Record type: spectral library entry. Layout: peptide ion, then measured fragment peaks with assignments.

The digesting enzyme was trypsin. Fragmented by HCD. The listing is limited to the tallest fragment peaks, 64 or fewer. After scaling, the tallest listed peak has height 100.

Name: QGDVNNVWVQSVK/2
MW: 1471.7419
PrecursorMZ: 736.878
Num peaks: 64
101.070 7 a1
110.070 7
120.080 7
128.106 18
129.102 19 y1-H2O
130.085 10 y1-NH3
136.075 10
147.112 19 y1
166.086 8
173.128 11
175.119 10
178.250 19
198.180 6
199.110 7
201.122 9
204.825 7
217.081 8
217.906 8
223.106 9
225.098 8
241.192 12
245.076 79
248.159 8
258.112 7
270.108 7
283.103 7 b3-H2O
288.904 7
301.115 8 b3
316.148 8
330.165 9
333.212 16 y3
338.184 10
355.163 14
358.161 60
384.153 21
418.265 8
461.268 13 y4
491.242 11
497.215 7
500.767 15
560.339 19 y5
587.299 7
611.821 8
637.325 8
701.377 23
703.315 9
703.811 13
704.325 12
709.326 10 b7-H2O
710.311 10 b7-NH3
719.359 9
727.870 20 parent-H2O 2+
728.370 35 parent-NH3 2+
746.419 27 y6
752.854 9
823.381 6
856.429 10
903.955 10
904.460 14
959.534 12 y8
978.445 9
1000.528 100
1073.575 18 y9
1074.562 13
Est. probability: 0.99

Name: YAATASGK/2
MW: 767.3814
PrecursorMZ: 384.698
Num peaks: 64
70.065 8
72.081 6
84.080 17 imm K-NH3
86.096 8
110.071 31
110.079 5
115.087 5
116.070 4
120.080 4
129.092 4
129.102 47 y1-H2O
130.086 8 y1-NH3
136.075 100 imm Y
147.044 4
147.112 18 y1
155.118 7
158.092 6
171.113 4
173.128 4
175.119 53
178.085 6
178.251 5
183.113 5
183.150 4
186.124 8 y2-H2O
187.144 5
192.101 6
198.124 9
204.134 11 y2
207.113 33 a2
209.139 12
210.087 4
212.104 5
222.159 4
225.043 5
226.119 5 internal AAT-H2O
235.108 13 b2
237.134 5
239.095 4
244.128 4 internal AAT
255.146 6
285.156 30
286.154 6
288.204 7
291.166 16 y3
305.185 4
349.232 5
352.164 5
362.205 9 y4
366.216 7
367.247 4
368.229 7
376.197 5
417.245 4
418.243 8
463.254 10 y5
489.268 9
502.249 6
531.290 12
534.290 22 y6
554.307 4
605.326 19 y7
630.356 8
700.370 7
Est. probability: 0.99

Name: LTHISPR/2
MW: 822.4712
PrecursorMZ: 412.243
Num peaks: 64
72.080 48
84.080 25
86.096 39 imm L/I
110.071 45 imm H
120.080 15
129.102 71
130.086 28
136.075 45
147.112 39
159.112 19
167.093 8
173.128 36
175.118 40 y1
178.244 9
178.263 12
187.107 17
187.144 9 a2
194.129 11
195.087 28
201.123 16
212.138 13
215.138 10 b2
223.107 10
223.155 16
239.114 13
240.135 8
244.166 9
247.107 10
251.103 10
251.150 13
258.145 23
276.155 17
288.202 13
298.139 8
304.187 25
305.177 100 y5 2+
308.172 13
310.175 25
313.192 66
320.124 16
334.187 10 b3-H2O
338.135 19
338.180 8 internal HIS
352.200 12 b3
355.700 27 y6 2+
359.204 43 y3
366.178 10
389.239 14
401.287 9
402.697 24
435.236 12 internal HISP
467.227 11
472.287 74 y4
488.318 46
495.218 31
496.231 16
515.281 10
549.278 23
552.304 8
583.272 18
609.346 32 y5
625.377 39
639.334 28
726.367 55
Est. probability: 0.99